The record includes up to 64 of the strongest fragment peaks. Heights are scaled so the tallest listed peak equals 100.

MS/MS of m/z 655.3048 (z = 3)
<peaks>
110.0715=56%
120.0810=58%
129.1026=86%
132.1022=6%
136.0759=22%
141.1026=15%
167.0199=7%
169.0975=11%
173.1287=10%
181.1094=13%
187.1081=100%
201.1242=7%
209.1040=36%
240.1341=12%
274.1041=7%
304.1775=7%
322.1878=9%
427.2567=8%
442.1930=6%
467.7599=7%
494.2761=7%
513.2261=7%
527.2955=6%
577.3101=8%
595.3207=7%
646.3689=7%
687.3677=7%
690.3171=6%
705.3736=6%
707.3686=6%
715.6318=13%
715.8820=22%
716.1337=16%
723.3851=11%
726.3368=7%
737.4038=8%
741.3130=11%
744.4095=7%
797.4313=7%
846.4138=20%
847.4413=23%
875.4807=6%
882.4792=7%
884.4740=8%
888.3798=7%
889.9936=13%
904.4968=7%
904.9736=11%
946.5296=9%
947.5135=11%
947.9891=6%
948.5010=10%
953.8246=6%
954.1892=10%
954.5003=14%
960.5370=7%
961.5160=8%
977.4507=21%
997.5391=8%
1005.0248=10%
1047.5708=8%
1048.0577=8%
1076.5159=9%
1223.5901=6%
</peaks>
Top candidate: APSADAPMFVMGVNHEKY
Estimated probability: 90%
PTMs: none; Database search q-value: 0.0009; From protein: Glyceraldehyde-3-phosphate dehydrogenase (GAPDH, P04406); Location: 123-140
Marked peaks: immonium H = 110.0715 | immonium F = 120.0810 | immonium Y = 136.0759 | a2 = 141.1026 | b2 = 169.0975 | SAD internal = 274.1041 | b5 = 442.1930 | b6 = 513.2261 | y5 = 690.3171 | y12++ = 726.3368 | b8 = 741.3130 | y7 = 846.4138 | b9 = 888.3798 | y8 = 977.4507 | y9 = 1076.5159 | y10 = 1223.5901

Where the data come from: The study covers Escherichia coli and Homo sapiens. Sample details: strain: A549; material: cells. Protease digestion: not performed. Instrument and fragmentation method: Orbitrap Exploris 480, HCD.